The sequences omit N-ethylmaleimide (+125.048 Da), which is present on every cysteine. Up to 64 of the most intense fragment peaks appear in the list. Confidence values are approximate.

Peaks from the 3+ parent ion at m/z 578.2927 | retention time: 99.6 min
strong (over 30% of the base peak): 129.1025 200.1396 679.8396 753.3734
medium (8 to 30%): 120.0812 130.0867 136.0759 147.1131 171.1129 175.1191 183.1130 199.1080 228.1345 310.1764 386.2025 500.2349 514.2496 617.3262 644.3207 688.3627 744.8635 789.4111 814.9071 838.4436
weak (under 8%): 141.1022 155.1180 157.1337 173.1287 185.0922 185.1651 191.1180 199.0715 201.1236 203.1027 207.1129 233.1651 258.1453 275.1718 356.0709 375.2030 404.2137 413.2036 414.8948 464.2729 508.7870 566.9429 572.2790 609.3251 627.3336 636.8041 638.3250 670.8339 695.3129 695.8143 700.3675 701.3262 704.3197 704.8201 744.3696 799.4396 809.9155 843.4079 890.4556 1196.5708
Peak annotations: 129.1025 = y1-H2O | 688.3627 = y6 | 617.3262 = y5 | 147.1131 = y1 | 199.1080 = b2 | 789.4111 = y7 | 386.2025 = y3-H2O | 171.1129 = a2 | 130.0867 = y1-NH3 | 514.2496 = b5 | 627.3336 = b6 | 413.2036 = int. PSVE | 890.4556 = y8 | 275.1718 = y2 | 843.4079 = b8 | 609.3251 = b6-H2O | 404.2137 = y3 | 258.1453 = a3
Possible sequences:
- TPSVELSETTANVEQK (0.99)
Modifications: none
Chemical formula: C72H121N19O30
Calculated monoisotopic mass: 1731.8527 Da
Error: +2.1 ppm
Bonds covered: 10 of 15
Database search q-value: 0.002

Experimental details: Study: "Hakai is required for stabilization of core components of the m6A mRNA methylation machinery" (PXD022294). Derived from Drosophila melanogaster. Sample conditions: strain: S2R+; material: cells; genotype: control knockdown (lacZ dsRNA). The digesting enzyme was trypsin. For these measurements the instrument was Q Exactive Plus and fragmentation was done by HCD.